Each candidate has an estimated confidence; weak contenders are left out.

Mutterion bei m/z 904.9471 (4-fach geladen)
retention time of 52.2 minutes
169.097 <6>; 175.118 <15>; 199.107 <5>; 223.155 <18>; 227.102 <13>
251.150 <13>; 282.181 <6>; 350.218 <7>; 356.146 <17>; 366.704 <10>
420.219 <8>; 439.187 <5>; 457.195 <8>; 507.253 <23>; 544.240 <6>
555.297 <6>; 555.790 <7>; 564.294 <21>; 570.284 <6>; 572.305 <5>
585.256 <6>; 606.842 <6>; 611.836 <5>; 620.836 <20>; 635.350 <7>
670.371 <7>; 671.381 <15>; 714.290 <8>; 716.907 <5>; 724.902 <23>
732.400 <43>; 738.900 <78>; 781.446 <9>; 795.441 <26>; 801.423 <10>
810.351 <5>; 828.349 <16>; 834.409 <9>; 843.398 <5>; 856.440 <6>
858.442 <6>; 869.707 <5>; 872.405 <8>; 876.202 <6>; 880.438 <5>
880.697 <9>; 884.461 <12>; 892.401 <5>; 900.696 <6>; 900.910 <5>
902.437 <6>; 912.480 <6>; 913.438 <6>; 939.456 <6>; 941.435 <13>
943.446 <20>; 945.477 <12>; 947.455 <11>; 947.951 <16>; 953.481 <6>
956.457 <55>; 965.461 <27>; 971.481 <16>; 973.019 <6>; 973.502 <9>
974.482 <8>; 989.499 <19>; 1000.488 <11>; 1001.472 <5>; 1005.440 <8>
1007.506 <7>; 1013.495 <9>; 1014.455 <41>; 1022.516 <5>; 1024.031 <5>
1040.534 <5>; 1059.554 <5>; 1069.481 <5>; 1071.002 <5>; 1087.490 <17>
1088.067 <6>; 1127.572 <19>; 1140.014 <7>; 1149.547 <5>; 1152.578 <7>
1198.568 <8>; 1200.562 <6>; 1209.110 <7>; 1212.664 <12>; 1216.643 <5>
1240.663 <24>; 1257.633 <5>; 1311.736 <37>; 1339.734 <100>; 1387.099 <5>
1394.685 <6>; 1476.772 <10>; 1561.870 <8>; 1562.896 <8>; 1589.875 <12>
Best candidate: VSIQSRPGSSQLVHIPEETQENISTS[Phospho]PKSSSAR
Assignment confidence: fairly confident
Modifications: phosphorylation on S26 | Molecular formula: C147H247N46O58P | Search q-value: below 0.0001 | Source protein: Phospholipid phosphatase-related protein type 4 (Plppr4, Q7TME0) | Protein's organism: Mus musculus | Measured neutral mass: 3615.759 Da
Labelled peaks:
169.097 b2-H2O
175.118 y1
199.107 int. PE-CO
223.155 int. HI-CO
227.102 int. PE
251.150 int. HI
282.181 b3-H2O
350.218 int. LVH
356.146 int. PEE
366.704 y7(2+)
420.219 y4
457.195 int. PEET
507.253 y5
544.240 y10(2+)
555.297 b11-H2O(2+)
555.790 b11-NH3(2+)
564.294 b11(2+)
570.284 int. PGSSQL
585.256 int. PEETQ
611.836 b12-H2O(2+)
620.836 b12(2+)
635.350 y6
670.371 b13(2+)
671.381 b6
714.290 int. PEETQE
732.400 y7
738.900 b14(2+)
795.441 b15(2+)
801.423 y8-H3PO4
880.438 prec-H3PO4(4+)
880.697 prec-H3PO4(4+) M+1
892.401 y16-H2O(2+)
900.696 prec-NH3(4+)
902.437 y24(3+)
912.480 b9
965.461 y18-H3PO4(2+)
973.019 b18(2+)
989.499 y10-H3PO4
1005.440 y18-H2O(2+)
1014.455 y18(2+)
1069.481 y10-H2O
1071.002 y19(2+)
1087.490 y10
1127.572 b11
1200.562 y11
1209.110 b22(2+)
1212.664 a12
1216.643 y12-H3PO4
1240.663 b12
1311.736 a13
1339.734 b13
1476.772 b14
1589.875 b15

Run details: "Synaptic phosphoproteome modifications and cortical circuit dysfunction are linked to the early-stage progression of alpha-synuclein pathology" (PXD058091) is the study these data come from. Species sampled: Mus musculus. Recorded for this sample: strain: C57; material: sensorimotor cortex homogenate; treatment: alpha-synuclein preformed fibrils; time: 3 months post-injection; extract: phosphopeptide enrichment (PolyMAC). The proteins had been digested by trypsin. Precursors were fragmented using HCD; instrument: Orbitrap Fusion Lumos.